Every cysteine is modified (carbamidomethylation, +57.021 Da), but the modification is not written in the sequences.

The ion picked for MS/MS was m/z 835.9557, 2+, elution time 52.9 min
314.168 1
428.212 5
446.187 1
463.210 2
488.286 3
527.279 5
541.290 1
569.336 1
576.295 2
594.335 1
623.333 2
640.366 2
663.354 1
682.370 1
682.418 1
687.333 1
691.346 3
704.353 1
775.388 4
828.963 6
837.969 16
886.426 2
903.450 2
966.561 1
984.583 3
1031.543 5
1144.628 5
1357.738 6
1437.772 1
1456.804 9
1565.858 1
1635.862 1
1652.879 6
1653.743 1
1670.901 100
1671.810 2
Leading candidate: DVVNVLKQAQLNSDK (very high, 99%)
Molecular formula: C71H123N21O25; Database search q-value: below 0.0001; Residues whose order the peaks leave open: D1-V2, N12-K15
Peak annotations:
- 463.210: y4
- 576.295: y5
- 704.353: y6
- 775.388: y7
- 903.450: y8
- 1031.543: y9
- 1144.628: y10
- 1357.738: y12
- 1456.804: y13
- 314.168: b3
- 428.212: b4
- 527.279: b5
- 640.366: b6
- 446.187: y4-NH3
- 687.333: y6-NH3
- 886.426: y8-NH3
- 623.333: b6-NH3
- 1670.901: precursor

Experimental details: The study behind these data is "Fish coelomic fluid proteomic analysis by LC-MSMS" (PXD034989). Cleavage enzyme: trypsin. The measurements were made on timsTOF Pro.